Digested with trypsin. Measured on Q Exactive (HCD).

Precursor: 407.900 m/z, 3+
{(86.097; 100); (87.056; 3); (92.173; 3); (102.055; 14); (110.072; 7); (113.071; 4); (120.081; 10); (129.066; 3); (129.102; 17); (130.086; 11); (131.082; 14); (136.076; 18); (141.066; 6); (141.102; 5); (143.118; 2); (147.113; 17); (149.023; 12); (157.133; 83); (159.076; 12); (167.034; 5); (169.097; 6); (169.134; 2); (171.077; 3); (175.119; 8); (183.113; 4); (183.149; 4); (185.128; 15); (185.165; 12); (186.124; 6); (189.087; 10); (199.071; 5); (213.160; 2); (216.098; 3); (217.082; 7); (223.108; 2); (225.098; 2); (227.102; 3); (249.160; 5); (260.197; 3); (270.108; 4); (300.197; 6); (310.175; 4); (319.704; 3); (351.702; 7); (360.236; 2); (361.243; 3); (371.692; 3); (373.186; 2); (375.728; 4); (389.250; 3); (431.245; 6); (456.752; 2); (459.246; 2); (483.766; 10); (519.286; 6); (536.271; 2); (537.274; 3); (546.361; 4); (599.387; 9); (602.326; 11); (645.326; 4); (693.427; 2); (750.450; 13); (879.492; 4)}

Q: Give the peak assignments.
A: 86.10 = Imm-L/I, 157.13 = a2, 147.11 = y1, 129.10 = y1-H2O, 185.13 = b2, 102.06 = Imm-E, 131.08 = AS-CO internal, 750.45 = y6, 159.08 = AS internal, 130.09 = y1-NH3, 189.09 = SE-CO internal, 120.08 = Imm-F, 483.77 = y8++, 217.08 = SE internal, 431.25 = y7-H2O++, 141.07 = AS-H2O internal, 519.29 = y9++, 199.07 = SE-H2O internal, 375.73 = y6++, 546.36 = y4, 879.49 = y7, 260.20 = y2, 361.24 = y3, 693.43 = y5

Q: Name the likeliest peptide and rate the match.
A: AIASEGFK[+57.0215]TLK
Probability: 90%

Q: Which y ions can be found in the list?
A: y1, y2, y3, y4, y5, y6, y7, y8 and y9.

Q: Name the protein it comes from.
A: Cold shock protein (cspV, B6EP01), residues 35 to 45.